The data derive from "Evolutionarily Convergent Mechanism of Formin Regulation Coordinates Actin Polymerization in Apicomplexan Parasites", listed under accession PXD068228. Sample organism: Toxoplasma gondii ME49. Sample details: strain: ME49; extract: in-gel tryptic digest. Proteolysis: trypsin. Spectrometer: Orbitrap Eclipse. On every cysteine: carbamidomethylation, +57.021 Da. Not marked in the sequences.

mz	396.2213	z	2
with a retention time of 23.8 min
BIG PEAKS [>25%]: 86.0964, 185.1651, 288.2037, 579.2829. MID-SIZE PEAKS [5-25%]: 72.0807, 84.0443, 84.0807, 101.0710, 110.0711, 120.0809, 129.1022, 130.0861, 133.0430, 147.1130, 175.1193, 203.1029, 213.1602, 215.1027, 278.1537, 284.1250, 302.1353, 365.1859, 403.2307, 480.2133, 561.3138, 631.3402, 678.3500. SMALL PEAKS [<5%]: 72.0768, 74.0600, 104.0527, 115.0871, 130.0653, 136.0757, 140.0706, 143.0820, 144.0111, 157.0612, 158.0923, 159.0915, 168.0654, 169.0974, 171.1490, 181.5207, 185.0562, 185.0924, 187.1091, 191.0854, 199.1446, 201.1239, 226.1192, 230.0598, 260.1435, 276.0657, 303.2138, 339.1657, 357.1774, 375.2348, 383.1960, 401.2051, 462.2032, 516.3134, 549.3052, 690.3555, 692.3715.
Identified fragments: imm V 72.0807 | imm K-NH3 84.0807 | imm L/I 86.0964 | imm M 104.0527 | y1-H2O 129.1022 | y1-NH3 130.0861 | y1 147.1130 | int VV-CO 171.1490 | a2 185.1651 | int VD-CO 187.1091 | int VV 199.1446 | b2 213.1602 | int VD 215.1027 | y2-H2O 260.1435 | y2 278.1537 | int VDS-H2O 284.1250 | int VDS 302.1353 | y3 365.1859 | int VVDS 401.2051 | y4-H2O 462.2032 | y4 480.2133 | y5 579.2829 | y6 678.3500
Peptide candidates:
1) IVVDSMK 0.99
Matched intensity: 66%
Bond coverage: 6 of 6
From protein: Chaperonin cpn60, putative (TGME49_240600, A0A125YM67)
Position in protein: 567-573
Organism: Toxoplasma gondii
Measured neutral mass: 790.428 Da
Order not shown by the fragments: none